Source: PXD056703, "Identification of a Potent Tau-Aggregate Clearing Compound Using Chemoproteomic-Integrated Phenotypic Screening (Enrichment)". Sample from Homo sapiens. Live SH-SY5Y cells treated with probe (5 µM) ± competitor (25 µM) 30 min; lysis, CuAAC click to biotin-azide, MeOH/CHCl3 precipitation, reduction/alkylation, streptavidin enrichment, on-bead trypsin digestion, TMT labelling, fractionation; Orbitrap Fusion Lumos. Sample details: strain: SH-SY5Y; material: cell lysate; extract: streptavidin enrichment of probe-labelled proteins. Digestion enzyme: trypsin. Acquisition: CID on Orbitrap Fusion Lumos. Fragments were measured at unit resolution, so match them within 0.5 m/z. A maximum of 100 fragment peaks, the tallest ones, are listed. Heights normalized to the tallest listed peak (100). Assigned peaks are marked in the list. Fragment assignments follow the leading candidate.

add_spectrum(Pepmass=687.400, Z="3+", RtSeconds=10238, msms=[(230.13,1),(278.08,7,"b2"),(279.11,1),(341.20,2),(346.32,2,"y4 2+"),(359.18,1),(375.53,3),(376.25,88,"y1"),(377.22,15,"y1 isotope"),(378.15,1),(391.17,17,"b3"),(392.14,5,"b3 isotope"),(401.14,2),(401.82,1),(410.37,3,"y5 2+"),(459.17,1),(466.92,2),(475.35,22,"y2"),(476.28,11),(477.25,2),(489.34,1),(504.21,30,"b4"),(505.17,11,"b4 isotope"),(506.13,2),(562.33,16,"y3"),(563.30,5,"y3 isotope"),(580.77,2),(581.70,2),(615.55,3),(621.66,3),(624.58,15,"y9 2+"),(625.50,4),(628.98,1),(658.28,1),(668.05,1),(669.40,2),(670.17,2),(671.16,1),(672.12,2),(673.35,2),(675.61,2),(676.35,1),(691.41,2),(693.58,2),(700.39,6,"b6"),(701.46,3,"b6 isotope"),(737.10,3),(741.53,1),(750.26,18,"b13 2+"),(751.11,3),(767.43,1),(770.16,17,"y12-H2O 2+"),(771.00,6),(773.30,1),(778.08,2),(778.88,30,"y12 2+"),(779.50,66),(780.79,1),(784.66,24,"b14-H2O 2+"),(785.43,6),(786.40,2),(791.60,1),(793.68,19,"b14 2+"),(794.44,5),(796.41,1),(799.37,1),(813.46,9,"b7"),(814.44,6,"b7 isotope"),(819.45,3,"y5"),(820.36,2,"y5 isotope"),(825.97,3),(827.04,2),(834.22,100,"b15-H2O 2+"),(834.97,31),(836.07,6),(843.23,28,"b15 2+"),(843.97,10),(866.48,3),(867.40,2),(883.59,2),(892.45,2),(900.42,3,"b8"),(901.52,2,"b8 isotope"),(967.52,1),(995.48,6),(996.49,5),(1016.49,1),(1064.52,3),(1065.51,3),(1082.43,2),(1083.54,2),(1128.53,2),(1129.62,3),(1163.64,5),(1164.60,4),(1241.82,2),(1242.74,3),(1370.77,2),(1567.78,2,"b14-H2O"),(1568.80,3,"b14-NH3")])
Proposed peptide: YNIIPVLSDILQESVK[TMT6plex] - 98%
Chemical formula: C92[13C]4H159N20[15N]O28
Monoisotopic mass: 2059.1768 Da
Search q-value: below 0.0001
Order not shown by the fragments: Y1-N2, P5-V6, D9-L11